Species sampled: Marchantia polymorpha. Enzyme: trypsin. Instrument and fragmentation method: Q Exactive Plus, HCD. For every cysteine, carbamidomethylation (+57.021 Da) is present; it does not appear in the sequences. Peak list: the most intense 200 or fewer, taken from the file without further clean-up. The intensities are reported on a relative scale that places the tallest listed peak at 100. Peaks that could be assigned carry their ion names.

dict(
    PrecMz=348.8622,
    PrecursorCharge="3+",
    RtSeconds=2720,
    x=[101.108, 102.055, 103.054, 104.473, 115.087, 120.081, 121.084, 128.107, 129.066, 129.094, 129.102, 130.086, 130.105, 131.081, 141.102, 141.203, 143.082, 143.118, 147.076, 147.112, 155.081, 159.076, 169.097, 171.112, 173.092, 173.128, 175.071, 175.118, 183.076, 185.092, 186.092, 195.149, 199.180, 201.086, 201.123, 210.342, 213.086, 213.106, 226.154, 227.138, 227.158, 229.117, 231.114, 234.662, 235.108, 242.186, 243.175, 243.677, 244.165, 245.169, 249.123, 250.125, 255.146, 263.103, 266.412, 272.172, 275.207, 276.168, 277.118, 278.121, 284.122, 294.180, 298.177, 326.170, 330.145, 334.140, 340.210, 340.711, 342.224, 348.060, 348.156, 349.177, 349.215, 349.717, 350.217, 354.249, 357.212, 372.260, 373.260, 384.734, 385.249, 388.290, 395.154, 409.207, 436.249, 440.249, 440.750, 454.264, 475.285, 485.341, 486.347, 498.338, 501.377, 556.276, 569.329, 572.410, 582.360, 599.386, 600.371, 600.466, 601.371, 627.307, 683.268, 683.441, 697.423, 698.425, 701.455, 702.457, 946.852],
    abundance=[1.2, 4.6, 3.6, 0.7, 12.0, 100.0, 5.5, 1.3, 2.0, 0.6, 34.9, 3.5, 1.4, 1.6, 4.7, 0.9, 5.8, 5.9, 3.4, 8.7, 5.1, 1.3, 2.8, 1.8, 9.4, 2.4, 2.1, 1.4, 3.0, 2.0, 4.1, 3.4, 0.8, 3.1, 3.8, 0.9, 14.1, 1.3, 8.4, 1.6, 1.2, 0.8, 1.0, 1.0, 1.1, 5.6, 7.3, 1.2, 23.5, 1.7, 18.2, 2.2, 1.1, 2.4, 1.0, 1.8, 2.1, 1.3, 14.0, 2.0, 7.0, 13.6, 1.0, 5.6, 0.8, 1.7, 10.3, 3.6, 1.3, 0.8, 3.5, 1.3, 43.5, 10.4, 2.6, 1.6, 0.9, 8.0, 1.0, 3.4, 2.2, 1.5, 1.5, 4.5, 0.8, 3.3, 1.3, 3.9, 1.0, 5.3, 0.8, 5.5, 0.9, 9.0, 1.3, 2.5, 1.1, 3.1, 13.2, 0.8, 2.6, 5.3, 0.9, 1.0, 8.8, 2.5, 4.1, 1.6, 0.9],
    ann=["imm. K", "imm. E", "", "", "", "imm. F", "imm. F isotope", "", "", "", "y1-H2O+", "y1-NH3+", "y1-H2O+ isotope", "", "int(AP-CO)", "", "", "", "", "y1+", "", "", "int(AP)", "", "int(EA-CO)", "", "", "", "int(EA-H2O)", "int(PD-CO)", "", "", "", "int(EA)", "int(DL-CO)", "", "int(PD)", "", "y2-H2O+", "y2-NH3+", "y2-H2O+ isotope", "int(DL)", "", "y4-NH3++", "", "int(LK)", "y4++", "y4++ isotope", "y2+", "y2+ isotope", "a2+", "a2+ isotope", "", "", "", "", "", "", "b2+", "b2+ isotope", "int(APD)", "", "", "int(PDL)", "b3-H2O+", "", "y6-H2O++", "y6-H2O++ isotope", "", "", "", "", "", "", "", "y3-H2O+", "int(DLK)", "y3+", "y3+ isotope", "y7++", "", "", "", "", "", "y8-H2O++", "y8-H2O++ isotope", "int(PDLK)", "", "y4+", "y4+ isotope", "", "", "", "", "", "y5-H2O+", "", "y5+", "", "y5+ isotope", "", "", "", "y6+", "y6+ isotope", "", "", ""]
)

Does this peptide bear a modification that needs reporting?
Negative.

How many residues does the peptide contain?
9 residues long.

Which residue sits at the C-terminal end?
Residue: lysine (K).

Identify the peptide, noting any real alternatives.
#1 FEAPDLKPK (secure)

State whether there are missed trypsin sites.
Missed cleavages: none.

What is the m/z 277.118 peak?
m/z 277.118: b2+, the first 2 residues (FE), charge 1+.

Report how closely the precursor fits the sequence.
Taking 348.8623 as the calculated m/z, the error equals -0.4 ppm.

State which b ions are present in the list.
b2.